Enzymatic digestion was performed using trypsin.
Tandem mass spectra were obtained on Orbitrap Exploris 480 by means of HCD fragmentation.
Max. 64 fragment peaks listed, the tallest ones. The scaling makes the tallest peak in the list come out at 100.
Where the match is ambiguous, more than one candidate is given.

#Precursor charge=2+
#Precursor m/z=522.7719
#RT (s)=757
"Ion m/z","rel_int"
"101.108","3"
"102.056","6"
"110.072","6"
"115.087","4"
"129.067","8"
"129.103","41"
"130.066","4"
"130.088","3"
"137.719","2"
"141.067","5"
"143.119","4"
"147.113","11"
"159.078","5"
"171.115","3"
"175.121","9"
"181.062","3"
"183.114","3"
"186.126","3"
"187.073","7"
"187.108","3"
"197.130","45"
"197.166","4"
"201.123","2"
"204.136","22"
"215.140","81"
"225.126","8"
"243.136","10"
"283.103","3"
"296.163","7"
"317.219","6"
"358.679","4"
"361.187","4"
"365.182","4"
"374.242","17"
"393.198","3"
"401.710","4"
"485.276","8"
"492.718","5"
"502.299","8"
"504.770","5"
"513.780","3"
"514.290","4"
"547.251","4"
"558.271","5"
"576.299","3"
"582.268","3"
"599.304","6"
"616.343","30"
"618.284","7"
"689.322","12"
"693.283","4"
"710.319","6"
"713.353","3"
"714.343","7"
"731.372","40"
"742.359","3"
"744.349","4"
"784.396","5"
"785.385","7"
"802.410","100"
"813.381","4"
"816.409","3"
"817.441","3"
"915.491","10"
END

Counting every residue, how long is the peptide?
Its length is 10 residues.

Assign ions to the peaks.
y8 802.410
a2 215.140
y1-H2O 129.103
y7 731.372
y6 616.343
y2 204.136
y4 374.242
y1 147.113
b2 243.136
y9 915.491
b2-H2O 225.126
y5 502.299
y5-NH3 485.276
y7-NH3 714.343
int(AD) 187.073
y8-NH3 785.385
b3-H2O 296.163
b7-H2O 710.319
a1 102.056
y3 317.219
int(AD-CO) 159.078
y8-H2O 784.396
y8(2+) 401.710
int(GL-CO) 143.119
y2-H2O 186.126
imm(K) 101.108
y1-NH3 130.088
int(GL) 171.115
y8-NH3(2+) 393.198
y7-H2O 713.353
y2-NH3 187.108

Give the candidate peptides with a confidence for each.
EIADNQGLGK 0.99
Further peaks fit a co-eluting peptide: KLLAAADADR, charge 2, m/z 522.30; its peaks: y1 175.121, y3 361.187, y5 547.251, y6 618.284, y7 689.322